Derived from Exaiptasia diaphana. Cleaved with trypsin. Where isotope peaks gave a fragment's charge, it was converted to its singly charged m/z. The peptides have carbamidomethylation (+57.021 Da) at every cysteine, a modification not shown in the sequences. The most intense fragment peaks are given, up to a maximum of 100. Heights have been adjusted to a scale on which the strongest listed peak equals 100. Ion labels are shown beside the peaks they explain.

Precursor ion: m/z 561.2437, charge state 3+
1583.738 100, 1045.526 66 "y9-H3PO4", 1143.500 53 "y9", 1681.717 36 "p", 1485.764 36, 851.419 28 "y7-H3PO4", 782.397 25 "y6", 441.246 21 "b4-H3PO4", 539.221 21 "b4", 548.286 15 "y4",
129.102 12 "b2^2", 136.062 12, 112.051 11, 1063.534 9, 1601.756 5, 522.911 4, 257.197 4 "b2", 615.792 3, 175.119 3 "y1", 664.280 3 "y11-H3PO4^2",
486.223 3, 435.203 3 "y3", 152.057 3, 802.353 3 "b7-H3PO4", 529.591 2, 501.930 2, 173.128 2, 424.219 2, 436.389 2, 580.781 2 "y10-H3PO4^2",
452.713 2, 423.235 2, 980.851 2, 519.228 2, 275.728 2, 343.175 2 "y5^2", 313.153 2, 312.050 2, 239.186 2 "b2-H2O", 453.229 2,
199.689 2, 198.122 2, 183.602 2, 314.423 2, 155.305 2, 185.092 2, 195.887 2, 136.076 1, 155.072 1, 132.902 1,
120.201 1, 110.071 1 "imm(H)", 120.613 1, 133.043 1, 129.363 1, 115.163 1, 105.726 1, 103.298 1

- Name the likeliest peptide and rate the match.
  KKS(+79.97)DPPS(+79.97)PHIMER, almost certain

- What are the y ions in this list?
  y1, y3, y4, y5, y6 and y9.